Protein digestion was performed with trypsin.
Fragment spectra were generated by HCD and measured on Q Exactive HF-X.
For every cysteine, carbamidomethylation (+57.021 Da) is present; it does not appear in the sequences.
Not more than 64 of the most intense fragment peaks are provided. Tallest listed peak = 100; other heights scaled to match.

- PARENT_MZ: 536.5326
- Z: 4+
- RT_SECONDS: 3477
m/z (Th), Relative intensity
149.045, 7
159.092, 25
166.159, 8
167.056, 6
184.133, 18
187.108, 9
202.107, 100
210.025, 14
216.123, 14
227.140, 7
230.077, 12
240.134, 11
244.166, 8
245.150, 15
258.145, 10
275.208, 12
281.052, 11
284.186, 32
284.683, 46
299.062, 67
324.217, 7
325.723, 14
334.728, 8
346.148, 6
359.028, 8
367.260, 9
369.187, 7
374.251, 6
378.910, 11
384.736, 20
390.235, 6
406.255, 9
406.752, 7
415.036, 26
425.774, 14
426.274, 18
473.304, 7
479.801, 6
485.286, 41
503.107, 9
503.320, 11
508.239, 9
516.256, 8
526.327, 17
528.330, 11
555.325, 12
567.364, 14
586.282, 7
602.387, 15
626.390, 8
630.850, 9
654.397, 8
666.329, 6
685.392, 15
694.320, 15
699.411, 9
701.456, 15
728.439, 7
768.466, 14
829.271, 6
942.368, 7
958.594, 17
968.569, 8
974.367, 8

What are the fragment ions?
y(2) +KK = 275.208 | y(3) +D = 390.235 | y(4) +I = 503.320 | y(5) +V = 602.387 | y(6) +V = 701.456 | y(9) +GTV = 958.594 | y(9)^2 = 479.801 | b(2) +KE = 258.145 | b(4) +SY = 508.239 | b(5) +W = 694.320 | y(3)-17^2 = 187.108 | b(2)-18 = 240.134 | a(5) = 666.329 | immonium W = 159.092

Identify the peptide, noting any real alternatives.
{"KESYWYNDVGTVVVIDKK": "very high, 99%"}

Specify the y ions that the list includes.
y2, y3, y4, y5, y6 and y9.

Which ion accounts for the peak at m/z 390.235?
m/z 390.235 is identified as y(3), representing the last 3 residues (DKK), charge 1+.